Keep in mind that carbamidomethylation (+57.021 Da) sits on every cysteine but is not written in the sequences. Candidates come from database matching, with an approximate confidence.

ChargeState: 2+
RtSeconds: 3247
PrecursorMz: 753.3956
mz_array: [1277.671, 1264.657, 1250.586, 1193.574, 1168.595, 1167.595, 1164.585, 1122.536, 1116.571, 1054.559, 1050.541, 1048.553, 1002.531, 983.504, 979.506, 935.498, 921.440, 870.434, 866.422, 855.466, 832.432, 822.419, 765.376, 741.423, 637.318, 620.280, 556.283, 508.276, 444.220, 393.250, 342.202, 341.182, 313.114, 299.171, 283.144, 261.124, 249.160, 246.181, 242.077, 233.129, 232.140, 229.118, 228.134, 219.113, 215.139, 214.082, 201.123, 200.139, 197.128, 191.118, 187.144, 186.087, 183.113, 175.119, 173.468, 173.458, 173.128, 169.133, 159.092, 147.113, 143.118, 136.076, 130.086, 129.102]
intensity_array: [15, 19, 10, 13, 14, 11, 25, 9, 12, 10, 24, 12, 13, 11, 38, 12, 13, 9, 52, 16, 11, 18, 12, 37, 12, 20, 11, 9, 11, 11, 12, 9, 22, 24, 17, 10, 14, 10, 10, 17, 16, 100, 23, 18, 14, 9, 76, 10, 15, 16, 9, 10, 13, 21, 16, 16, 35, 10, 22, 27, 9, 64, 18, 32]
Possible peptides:
#1 VELNALTQEDFVK	almost certain
Elemental formula: C67H108N16O23
Calculated mass: 1504.7773 Da
Explained intensity: 47%
Cleavages seen: 11 of 12
Neutral mass: 1504.777 Da
Order not shown by the fragments: V1-E2
Explained peaks:
* 229.12 = b(2)
* 201.12 = a(2)
* 866.42 = y(7)
* 979.51 = y(8)
* 129.10 = y(1)-H2O
* 147.11 = y(1)
* 1164.59 = y(10)
* 299.17 = int(LNA)
* 1050.54 = y(9)
* 228.13 = int(LN)
* 130.09 = y(1)-NH3
* 1277.67 = y(11)
* 197.13 = int(LT-H2O)
* 215.14 = int(LT)
* 765.38 = y(6)
* 342.20 = b(3)
* 637.32 = y(5)
* 393.25 = y(3)
* 200.14 = int(LN-CO)
* 186.09 = int(NA)
* 246.18 = y(2)
* 187.14 = int(LT-CO)
* 508.28 = y(4)

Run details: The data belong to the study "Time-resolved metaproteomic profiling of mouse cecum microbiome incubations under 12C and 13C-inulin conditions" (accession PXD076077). The protease here was trypsin. Fragmentation was carried out by HCD, with Orbitrap Fusion as the instrument.